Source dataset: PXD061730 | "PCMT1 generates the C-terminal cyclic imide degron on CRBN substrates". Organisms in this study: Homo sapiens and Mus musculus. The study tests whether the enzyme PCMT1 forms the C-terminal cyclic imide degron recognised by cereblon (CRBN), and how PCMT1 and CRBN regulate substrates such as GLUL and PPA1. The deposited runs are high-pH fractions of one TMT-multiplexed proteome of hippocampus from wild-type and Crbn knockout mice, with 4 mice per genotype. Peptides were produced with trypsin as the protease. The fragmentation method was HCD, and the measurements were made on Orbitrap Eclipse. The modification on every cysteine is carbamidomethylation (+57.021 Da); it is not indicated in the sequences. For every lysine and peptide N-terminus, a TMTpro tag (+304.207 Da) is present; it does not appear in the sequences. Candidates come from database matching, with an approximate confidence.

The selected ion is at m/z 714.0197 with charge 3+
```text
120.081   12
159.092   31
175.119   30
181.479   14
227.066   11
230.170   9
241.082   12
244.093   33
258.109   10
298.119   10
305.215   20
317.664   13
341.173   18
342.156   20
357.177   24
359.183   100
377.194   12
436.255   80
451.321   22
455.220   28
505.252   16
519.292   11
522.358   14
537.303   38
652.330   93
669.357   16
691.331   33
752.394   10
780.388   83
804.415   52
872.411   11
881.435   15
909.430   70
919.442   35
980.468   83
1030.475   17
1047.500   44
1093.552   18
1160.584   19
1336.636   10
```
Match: MTDQEAIQDLWQW(ox)R, fairly confident, 90%
Calculated mass: 2139.0380 Da | Intensity explained: 82% | Bonds covered: 13 of 13 | Neutral mass: 2139.037 Da
Fragment matches: y1 at 175.119, y2 at 377.194, y3 at 505.252, y4 at 691.331, y5 at 804.415, y6 at 919.442, y7 at 1047.500, y8 at 1160.584, b1 at 436.255, b2 at 537.303, b3 at 652.330, b4 at 780.388, b5 at 909.430, b6 at 980.468, b7 at 1093.552, b9 at 1336.636, y2-H2O at 359.183, y7-NH3 at 1030.475, b2-H2O at 519.292, a4 at 752.394, a5 at 881.435, int. DQ at 244.093, int. QE at 258.109, int. IQD at 357.177, immonium W at 159.092, intact tag at 305.215